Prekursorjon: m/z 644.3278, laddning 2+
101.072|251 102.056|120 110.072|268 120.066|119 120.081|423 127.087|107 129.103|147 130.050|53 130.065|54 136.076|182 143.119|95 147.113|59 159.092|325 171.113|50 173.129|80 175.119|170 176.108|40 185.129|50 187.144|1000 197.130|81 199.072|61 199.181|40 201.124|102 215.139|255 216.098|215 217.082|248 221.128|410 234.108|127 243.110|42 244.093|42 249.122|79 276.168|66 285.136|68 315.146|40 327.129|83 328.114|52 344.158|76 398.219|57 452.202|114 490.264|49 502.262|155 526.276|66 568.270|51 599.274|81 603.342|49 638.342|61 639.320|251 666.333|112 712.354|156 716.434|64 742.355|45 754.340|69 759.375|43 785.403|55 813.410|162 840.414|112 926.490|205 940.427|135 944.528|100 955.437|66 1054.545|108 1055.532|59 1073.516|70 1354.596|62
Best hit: TLWQHFLQNT 0.99
Elemental formula: C60H86N16O16; Calculated mass: 1286.6408 Da; Backbone bonds with an ion: 7 of 9; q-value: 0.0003; Protein match: Nicotinamide-nucleotide amidase (pncC, A0A7H8UDM2)
Marked peaks:
120.066  y1
234.108  y2
759.375  y6
1073.516  y8
215.139  b2
666.333  b5
813.410  b6
926.490  b7
1054.545  b8
102.056  y1-H2O
216.098  y2-H2O
217.082  y2-NH3
344.158  y3-H2O
742.355  y6-NH3
197.130  b2-H2O
187.144  a2
638.342  a5
243.110  int. QN
285.136  int. HF
315.146  int. WQ
398.219  int. HFL
452.202  int. WQH
526.276  int. QHFL
599.274  int. WQHF
101.072  imm Q
110.072  imm H
120.081  imm F
159.092  imm W

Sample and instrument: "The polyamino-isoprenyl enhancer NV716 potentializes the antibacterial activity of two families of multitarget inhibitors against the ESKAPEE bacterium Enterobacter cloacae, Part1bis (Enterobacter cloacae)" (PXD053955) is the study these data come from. The sample is from Enterobacter cloacae. The sample: strain: ATCC 23355; material: cell lysate; extract: streptavidin enrichment of click-labelled proteins. Protease: trypsin. The mass spectrometer was Q Exactive Plus. Peaks come from MaxQuant's processed lists, in which most multiply charged fragments are given as 1+.